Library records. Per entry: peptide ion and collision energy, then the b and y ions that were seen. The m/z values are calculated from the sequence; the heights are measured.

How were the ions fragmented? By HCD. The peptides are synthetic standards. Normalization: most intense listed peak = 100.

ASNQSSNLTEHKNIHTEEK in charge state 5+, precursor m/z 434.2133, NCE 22
739.884   8 (y_12(2+))
683.341   27 (y_11(2+))
643.305   7 (y_5)
632.818   8 (y_10(2+))
632.313   5 (y_16(3+))
589.627   28 (y_15(3+))
568.296   9 (y_9(2+))
560.616   91 (y_14(3+))
554.605   13 (b_15(3+))
531.606   100 (y_13(3+))
506.246   10 (y_4)
493.591   67 (y_12(3+))
488.210   5 (b_5)
455.897   52 (y_11(3+))
422.214   5 (y_10(3+))
405.198   4 (y_3)
401.178   20 (b_4)
379.200   7 (y_9(3+))
276.155   10 (y_2)
273.119   4 (b_3)
159.076   11 (b_2)
147.113   5 (y_1)

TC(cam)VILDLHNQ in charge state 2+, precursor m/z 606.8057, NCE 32
1111.556   1 (y_9)
1066.535   1 (b_9)
951.526   28 (y_8)
852.457   37 (y_7)
739.373   32 (y_6)
702.349   1 (b_6)
626.289   20 (y_5)
587.322   1 (b_5)
556.282   1 (y_9(2+))
533.771   1 (b_9(2+))
511.262   24 (y_4)
474.238   7 (b_4)
426.732   1 (y_7(2+))
398.178   42 (y_3)
370.190   1 (y_6(2+))
361.154   48 (b_3)
262.086   100 (b_2)
261.119   11 (y_2)
147.076   2 (y_1)

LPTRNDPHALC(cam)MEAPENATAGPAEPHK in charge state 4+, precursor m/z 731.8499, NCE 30
1115.596   6 (b_10)
1092.543   3 (y_11)
1002.512   7 (b_9)
978.500   8 (y_10)
973.946   5 (b_17(2+))
931.474   7 (b_8)
916.925   14 (b_16(2+))
907.463   26 (y_9)
852.403   2 (b_15(2+))
806.416   29 (y_8)
803.877   49 (b_14(2+))
794.416   2 (b_7)
768.358   34 (b_13(2+))
735.378   46 (y_7)
703.837   9 (b_12(2+))
697.363   100 (b_6)
678.357   22 (y_6)
673.312   2 (b_18(3+))
638.317   16 (b_11(2+))
581.304   5 (y_5)
558.301   6 (b_10(2+))
510.267   5 (y_4)
501.759   12 (b_9(2+))
466.241   5 (b_8(2+))
403.711   2 (y_8(2+))
381.224   50 (y_3)
368.193   8 (y_7(2+))
339.682   11 (y_6(2+))
284.172   7 (y_2)
211.144   3 (b_2)
147.113   8 (y_1)

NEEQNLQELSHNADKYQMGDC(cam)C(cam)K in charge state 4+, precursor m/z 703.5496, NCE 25
1489.587   1 (y_12)
1375.544   1 (y_11)
1304.507   2 (y_10)
1220.028   1 (y_20(2+))
1189.480   1 (y_9)
1155.999   11 (y_19(2+))
1098.977   7 (y_18(2+))
1061.385   7 (y_8)
1042.435   18 (y_17(2+))
985.422   1 (b_8)
978.406   18 (y_16(2+))
913.885   13 (y_15(2+))
899.716   6 (y_22(3+))
898.322   6 (y_7)
856.702   100 (y_21(3+))
856.380   1 (b_7)
813.827   10 (y_13(2+))
813.688   44 (y_20(3+))
811.856   1 (b_14(2+))
782.341   1 (b_20(3+))
771.002   49 (y_19(3+))
770.263   17 (y_6)
745.297   9 (y_12(2+))
732.987   31 (y_18(3+))
728.321   5 (b_6)
695.293   62 (y_17(3+))
688.276   4 (y_11(2+))
652.757   3 (y_10(2+))
652.606   18 (y_16(3+))
639.223   14 (y_5)
615.237   3 (b_5)
609.592   10 (y_15(3+))
595.244   9 (y_9(2+))
582.201   2 (y_4)
571.897   8 (y_14(3+))
542.887   5 (y_13(3+))
531.196   3 (y_8(2+))
501.194   6 (b_4)
467.174   11 (y_3)
449.664   1 (y_7(2+))
385.635   1 (y_6(2+))
373.135   24 (b_3)
307.143   2 (y_2)
244.093   61 (b_2)
147.113   2 (y_1)

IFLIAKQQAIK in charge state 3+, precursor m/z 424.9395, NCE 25
1013.614   2 (b_9)
1012.651   1 (y_9)
899.567   8 (y_8)
786.483   30 (y_7)
715.446   9 (y_6)
587.351   9 (y_5)
580.364   77 (y_10(2+))
558.365   1 (b_5)
506.829   100 (y_9(2+))
487.328   1 (b_4)
471.792   1 (b_8(2+))
459.293   2 (y_4)
450.287   37 (y_8(2+))
393.745   20 (y_7(2+))
374.244   5 (b_3)
358.227   5 (y_6(2+))
331.234   2 (y_3)
294.179   1 (y_5(2+))
261.160   32 (b_2)
260.197   3 (y_2)
147.113   9 (y_1)